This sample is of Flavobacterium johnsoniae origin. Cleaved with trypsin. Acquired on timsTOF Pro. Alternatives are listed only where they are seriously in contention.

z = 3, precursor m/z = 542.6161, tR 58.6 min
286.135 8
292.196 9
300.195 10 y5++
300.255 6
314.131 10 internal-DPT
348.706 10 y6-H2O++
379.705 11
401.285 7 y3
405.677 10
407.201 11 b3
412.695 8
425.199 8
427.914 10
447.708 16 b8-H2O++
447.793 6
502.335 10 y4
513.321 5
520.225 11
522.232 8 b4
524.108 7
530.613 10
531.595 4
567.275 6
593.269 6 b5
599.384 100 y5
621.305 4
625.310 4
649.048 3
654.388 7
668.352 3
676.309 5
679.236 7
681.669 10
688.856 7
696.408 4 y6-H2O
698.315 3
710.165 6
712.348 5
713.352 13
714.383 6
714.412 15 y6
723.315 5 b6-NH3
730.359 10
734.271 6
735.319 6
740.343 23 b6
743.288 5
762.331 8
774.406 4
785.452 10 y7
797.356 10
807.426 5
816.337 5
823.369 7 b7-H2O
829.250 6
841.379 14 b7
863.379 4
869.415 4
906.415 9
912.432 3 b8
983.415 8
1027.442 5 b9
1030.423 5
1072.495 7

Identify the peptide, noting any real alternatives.
* SYRDAFTADPTLLR, near certain

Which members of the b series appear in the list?
b3, b4, b5, b6, b7, b8 and b9.

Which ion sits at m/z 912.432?
Peak at m/z 912.432, assigned b8: the first 8 residues (SYRDAFTA), charge 1+.

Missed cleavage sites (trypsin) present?
1: after R3.

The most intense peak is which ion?
That peak, m/z 599.384, is y5: the last 5 residues (PTLLR), charge 1+.